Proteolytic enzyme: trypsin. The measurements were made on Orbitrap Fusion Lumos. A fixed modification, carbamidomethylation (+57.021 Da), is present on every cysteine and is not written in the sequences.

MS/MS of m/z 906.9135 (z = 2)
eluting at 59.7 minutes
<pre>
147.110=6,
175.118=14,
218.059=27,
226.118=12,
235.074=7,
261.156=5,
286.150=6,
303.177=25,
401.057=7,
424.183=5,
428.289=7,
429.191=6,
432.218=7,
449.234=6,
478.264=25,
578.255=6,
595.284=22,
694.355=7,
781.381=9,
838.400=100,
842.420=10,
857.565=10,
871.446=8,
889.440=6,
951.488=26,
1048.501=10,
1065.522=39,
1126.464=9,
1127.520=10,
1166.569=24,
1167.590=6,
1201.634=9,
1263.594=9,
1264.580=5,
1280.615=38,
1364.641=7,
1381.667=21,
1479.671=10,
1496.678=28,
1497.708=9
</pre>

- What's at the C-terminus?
  Arginine, i.e. R.

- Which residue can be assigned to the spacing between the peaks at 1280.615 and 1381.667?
  The gap comes to 101.052. The residue that fits is threonine (T), residue mass 101.048.

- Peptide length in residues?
  16 residues.

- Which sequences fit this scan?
  GCVDTNTNIGSVYEQR - high

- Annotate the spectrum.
  y_7	838.400
y_9	1065.522
y_11	1280.615
y_13	1496.678
b_2	218.059
y_8	951.488
y_2	303.177
y_10	1166.569
y_4	595.284
y_12	1381.667
y_1	175.118
y_9-NH3	1048.501
y_13-NH3	1479.671
y_6	781.381
y_11-NH3	1263.594
y_12-NH3	1364.641
y_5	694.355
y_3	432.218
y_2-NH3	286.150
y_4-NH3	578.255

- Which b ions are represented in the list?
  b2.